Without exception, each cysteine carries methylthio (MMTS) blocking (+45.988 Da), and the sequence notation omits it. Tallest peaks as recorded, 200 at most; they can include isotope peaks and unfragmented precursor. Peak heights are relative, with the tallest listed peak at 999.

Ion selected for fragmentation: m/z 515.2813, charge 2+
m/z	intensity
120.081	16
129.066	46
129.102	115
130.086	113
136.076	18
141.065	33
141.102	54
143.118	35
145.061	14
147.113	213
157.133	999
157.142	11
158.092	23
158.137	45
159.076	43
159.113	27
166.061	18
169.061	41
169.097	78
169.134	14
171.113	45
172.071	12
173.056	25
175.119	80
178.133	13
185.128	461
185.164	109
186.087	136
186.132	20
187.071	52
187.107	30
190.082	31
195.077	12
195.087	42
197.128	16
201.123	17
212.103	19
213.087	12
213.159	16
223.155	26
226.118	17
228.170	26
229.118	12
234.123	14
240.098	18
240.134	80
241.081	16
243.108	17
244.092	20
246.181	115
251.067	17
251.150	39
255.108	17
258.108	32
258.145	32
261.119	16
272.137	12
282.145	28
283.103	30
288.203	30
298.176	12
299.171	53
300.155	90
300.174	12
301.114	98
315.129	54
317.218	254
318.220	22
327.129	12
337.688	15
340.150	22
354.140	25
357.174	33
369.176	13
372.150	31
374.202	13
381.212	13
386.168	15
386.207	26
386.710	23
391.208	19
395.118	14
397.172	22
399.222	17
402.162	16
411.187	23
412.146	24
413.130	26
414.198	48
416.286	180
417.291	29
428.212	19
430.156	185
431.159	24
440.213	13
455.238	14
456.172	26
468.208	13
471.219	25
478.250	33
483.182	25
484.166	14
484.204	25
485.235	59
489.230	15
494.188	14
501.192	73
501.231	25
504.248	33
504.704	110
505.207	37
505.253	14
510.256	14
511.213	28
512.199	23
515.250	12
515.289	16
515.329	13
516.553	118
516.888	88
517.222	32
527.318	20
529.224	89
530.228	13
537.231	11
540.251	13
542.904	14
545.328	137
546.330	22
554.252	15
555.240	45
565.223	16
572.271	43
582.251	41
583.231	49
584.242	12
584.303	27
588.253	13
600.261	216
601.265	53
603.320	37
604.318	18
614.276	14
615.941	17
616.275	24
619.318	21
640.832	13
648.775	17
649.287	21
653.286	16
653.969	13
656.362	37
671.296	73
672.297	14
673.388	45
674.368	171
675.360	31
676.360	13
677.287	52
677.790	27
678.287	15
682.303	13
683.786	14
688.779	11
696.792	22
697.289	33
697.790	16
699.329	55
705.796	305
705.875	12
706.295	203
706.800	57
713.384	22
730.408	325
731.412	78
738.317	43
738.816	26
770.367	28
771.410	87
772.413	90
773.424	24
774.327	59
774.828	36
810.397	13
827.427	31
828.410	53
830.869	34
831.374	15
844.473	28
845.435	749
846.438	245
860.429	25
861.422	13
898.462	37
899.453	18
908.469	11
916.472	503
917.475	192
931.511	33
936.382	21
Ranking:
* LADGQEVAVK 99%
Calculated monoisotopic mass: 1028.5502 Da; Error: -2.1 ppm; Observed mass: 1028.548 Da
Peak labels: y1-H2O = 129.102; y1-NH3 = 130.086; internal VA-CO = 143.118; internal DG-CO = 145.061; y1 = 147.113; a2 = 157.133; internal GQ-CO = 158.092; a2 isotope = 158.137; internal AD-CO = 159.076; internal VA = 171.113; internal DG = 173.056; b2 = 185.128; internal GQ = 186.087; b2 isotope = 186.132; internal AD = 187.071; internal EV-CO = 201.123; y2-H2O = 228.170; internal EV = 229.118; internal QE-H2O = 240.098; internal ADG = 244.092; y2 = 246.181; internal QE = 258.108; b3-H2O = 282.145; b3 = 300.155; internal DGQ = 301.114; internal GQE = 315.129; y3 = 317.218; y3 isotope = 318.220; b4 = 357.174; internal ADGQ = 372.150; internal EVAV = 399.222; internal GQEV = 414.198; y4 = 416.286; y4 isotope = 417.291; internal QEVA = 428.212; internal DGQE = 430.156; internal DGQE isotope = 431.159; b5-NH3 = 468.208; b5 = 485.235; y5-H2O = 527.318; y5 = 545.328; y5 isotope = 546.330; b6 = 614.276; y6-NH3 = 656.362; y6 = 673.388; y7-NH3 = 713.384; y7 = 730.408; y7 isotope = 731.412; y8-H2O = 827.427; y8-NH3 = 828.410; y8 = 845.435; y8 isotope = 846.438; y9-H2O = 898.462; y9-NH3 = 899.453; y9 = 916.472; y9 isotope = 917.475

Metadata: The sample material stems from Marchantia polymorpha. Proteins were proteolysed with trypsin. Instrument and fragmentation method: Orbitrap Exploris 480, HCD.